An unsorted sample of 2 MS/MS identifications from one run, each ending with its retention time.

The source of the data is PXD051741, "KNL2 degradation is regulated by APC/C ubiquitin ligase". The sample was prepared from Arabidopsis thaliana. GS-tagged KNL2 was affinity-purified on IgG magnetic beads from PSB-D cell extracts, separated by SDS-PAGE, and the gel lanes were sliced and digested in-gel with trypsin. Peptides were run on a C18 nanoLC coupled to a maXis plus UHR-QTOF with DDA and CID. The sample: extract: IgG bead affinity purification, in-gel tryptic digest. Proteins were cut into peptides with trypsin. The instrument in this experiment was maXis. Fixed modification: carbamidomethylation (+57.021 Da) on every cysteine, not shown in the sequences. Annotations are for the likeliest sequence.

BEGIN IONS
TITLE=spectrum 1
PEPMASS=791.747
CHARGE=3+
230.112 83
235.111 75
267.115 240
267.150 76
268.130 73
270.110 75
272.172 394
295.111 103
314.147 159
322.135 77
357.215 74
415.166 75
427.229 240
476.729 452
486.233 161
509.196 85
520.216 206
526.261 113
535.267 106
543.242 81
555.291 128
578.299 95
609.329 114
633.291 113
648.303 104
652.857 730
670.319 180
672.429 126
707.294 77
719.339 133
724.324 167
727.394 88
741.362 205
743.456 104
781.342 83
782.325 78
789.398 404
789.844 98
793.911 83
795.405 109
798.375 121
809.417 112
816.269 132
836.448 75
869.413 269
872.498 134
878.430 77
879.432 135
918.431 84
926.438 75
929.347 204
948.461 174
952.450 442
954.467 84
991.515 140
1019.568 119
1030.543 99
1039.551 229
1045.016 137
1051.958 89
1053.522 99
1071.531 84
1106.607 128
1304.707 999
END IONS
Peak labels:
* 672.43 = y6
* 743.46 = y7 +A
* 872.50 = y8 +E
* 1019.57 = y9 +F
* 1106.61 = y10 +S
* 1304.71 = y12 +PT
* 652.86 = y12++
* 1030.54 = y20++
* 314.15 = b3 +NQA
* 427.23 = b4 +L
* 555.29 = b5 +Q
* 670.32 = b6 +D
* 741.36 = b7 +A
* 798.38 = b8 +G
* 869.41 = b9 +A
* 724.32 = b7-NH3
* 781.34 = b8-NH3
* 952.45 = b10-H2O
* 230.11 = int GAT
* 633.29 = int PTSFEA
Candidate peptides:
1. NQALQDAGATVPTSFEALEVAIK: 99%
Elution time: 63.9 minutes

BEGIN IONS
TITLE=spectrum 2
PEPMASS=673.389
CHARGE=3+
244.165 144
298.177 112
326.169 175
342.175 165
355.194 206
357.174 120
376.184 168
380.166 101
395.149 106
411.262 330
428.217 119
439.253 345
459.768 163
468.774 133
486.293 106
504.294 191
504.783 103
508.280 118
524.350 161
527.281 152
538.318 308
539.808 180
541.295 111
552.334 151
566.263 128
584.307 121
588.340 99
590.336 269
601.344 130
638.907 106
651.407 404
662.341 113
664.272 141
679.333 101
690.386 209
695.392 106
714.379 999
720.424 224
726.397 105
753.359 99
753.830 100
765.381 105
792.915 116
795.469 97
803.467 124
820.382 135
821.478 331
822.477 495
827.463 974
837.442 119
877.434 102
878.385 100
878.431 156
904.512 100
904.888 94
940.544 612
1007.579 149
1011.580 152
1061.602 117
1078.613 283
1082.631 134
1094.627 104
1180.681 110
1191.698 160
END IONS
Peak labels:
* 244.17 = y2 +PK
* 486.29 = y4 +IE
* 714.38 = y6 +NN
* 827.46 = y7 +L
* 940.54 = y8 +L
* 1011.58 = y9 +A
* 1082.63 = y10 +A
* 590.34 = y11++ +P
* 904.51 = y17++
* 326.17 = b3 +LPD
* 439.25 = b4 +I
* 552.33 = b5 +I
* 651.41 = b6 +V
* 1007.58 = b10
* 1078.61 = b11 +A
* 1191.70 = b12 +L
* 355.19 = y3-H2O
* 720.42 = b7-H2O
* 821.48 = b8-H2O
* 298.18 = a3
* 411.26 = a4
* 342.18 = int LNN
* 357.17 = int NIE
Candidate peptides:
1. LPDIIVSTPAALLNNIEPK: 98%
Elution time: 71.6 minutes